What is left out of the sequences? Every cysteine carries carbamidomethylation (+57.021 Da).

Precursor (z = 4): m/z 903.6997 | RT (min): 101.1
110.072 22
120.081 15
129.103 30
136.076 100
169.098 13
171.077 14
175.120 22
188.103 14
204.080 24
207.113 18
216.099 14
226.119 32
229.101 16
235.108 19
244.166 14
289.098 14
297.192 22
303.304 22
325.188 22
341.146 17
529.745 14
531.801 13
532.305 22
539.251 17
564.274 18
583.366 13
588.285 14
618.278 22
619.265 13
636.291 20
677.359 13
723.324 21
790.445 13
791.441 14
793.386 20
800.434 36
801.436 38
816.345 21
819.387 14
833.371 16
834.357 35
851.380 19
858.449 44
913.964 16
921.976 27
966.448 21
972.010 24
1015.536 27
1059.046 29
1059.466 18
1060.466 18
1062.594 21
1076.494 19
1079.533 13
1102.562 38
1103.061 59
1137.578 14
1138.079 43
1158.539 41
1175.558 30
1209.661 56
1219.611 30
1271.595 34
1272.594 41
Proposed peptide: QSPWHSQPAGVYASSSVQDFSRPPPQLLSTSNR - confident
Modifications: none | Elemental formula: C158H239N47O51 | Bonds covered: 15 of 32 | Protein's organism: Mus musculus | Observed mass: 3610.770 Da
Peak identities: 136.08 -> Imm-Y, 1209.66 -> y11, 1158.54 -> b11-NH3, 800.43 -> y14++, 834.36 -> b7-NH3, 226.12 -> internal QP, 1175.56 -> b11, 921.98 -> y16++, 110.07 -> Imm-H, 175.12 -> y1, 325.19 -> internal PAGV, 618.28 -> b5-H2O, 723.32 -> b6, 636.29 -> b5, 1076.49 -> b10, 851.38 -> b7, 235.11 -> internal YA, 1060.47 -> b10-NH3 isotope, 564.27 -> y5, 1059.47 -> b10-NH3, 207.11 -> internal YA-CO, 833.37 -> b7-H2O, 120.08 -> Imm-F, 216.10 -> b2, 529.75 -> b10-H2O++, 1137.58 -> y21++, 188.10 -> a2, 588.29 -> b11++, 677.36 -> y6, 790.45 -> y7, 1079.53 -> b30+++, 619.27 -> b5-NH3, 169.10 -> internal PA

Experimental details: Species sampled: Mus musculus. The sample: strain: C57BL/6J; material: isolated lung alveolar type 2 cells; genotype: Sftpc I73T knock-in (I73T/CreERT). Enzyme: trypsin. The spectra come from Q Exactive HF, and fragmentation was by HCD.